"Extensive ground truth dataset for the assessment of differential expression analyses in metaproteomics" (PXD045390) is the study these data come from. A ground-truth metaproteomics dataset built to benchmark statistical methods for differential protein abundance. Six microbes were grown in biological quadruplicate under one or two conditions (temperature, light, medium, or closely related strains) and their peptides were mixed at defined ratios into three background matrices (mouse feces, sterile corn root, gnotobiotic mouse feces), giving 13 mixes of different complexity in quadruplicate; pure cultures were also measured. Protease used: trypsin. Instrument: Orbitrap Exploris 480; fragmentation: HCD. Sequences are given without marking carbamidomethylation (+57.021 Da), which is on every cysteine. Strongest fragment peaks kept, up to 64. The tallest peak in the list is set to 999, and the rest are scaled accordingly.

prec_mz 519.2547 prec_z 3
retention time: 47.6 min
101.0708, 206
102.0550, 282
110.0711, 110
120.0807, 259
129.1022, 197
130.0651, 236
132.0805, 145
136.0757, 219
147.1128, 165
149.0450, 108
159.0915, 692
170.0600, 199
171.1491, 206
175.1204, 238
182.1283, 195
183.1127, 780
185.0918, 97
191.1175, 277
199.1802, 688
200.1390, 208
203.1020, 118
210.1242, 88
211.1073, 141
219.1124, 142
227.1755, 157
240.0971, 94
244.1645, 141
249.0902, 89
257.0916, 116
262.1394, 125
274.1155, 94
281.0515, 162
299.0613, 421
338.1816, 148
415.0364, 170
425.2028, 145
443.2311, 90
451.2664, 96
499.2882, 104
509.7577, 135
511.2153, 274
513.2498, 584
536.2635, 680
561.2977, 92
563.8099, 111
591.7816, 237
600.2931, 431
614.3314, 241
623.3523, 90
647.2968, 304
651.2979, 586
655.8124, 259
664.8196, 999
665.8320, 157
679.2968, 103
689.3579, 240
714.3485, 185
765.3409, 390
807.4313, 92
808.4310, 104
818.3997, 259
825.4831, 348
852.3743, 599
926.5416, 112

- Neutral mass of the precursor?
  The m/z less the proton mass (1.00728), all multiplied by 3, is 1554.742 Da.

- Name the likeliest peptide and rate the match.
  - QVEQGERDYLYR	0.99

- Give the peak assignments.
  101.07 is a1, 102.06 is E immonium, 136.08 is Y immonium, 175.12 is y1, 200.14 is a2, 210.12 is b2-H2O, 211.11 is b2-NH3, 338.18 is y2, 443.23 is y6++, 451.27 is y3, 513.25 is precursor-H2O+++, 536.26 is y8++, 591.78 is y9-NH3++, 600.29 is y9++, 614.33 is y4, 655.81 is y10-H2O++, 664.82 is y10++, 714.35 is y11++
Probably co-isolated: WSNPEYDK, charge 2, m/z 519.73; its peaks: 147.11 is y1, 262.14 is y2, 425.20 is y3, 651.30 is y5, 765.34 is y6, 852.37 is y7